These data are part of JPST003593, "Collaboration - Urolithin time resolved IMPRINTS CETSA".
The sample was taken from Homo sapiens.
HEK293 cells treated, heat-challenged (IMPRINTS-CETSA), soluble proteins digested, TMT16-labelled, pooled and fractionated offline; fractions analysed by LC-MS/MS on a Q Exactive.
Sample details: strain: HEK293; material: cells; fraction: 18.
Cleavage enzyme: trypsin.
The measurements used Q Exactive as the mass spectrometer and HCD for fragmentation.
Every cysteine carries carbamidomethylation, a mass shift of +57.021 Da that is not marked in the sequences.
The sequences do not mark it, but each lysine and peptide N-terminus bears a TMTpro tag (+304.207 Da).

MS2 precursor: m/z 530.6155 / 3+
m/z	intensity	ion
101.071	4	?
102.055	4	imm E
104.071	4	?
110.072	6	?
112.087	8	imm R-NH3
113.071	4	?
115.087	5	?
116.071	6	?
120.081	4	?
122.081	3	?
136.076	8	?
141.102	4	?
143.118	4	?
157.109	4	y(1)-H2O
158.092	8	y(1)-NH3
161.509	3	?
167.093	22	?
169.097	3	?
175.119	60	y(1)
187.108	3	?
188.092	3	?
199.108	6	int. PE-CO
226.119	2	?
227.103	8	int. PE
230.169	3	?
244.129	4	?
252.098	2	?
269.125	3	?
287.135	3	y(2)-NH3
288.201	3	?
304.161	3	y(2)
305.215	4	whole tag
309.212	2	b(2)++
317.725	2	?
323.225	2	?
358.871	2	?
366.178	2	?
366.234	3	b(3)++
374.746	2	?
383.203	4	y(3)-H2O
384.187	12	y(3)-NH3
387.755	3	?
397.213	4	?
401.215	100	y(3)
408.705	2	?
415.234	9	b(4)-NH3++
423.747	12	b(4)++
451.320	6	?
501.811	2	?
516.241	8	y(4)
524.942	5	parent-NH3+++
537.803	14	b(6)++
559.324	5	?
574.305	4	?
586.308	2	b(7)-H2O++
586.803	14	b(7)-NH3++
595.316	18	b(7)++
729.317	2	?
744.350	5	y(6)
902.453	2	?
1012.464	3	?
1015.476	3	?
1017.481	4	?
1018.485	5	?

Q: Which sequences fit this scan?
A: RRNDLDDPER - 99%

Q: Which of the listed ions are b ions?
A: b2, b3, b4, b6 and b7.

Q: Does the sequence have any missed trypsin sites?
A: 2, C-terminal to R1 and R2.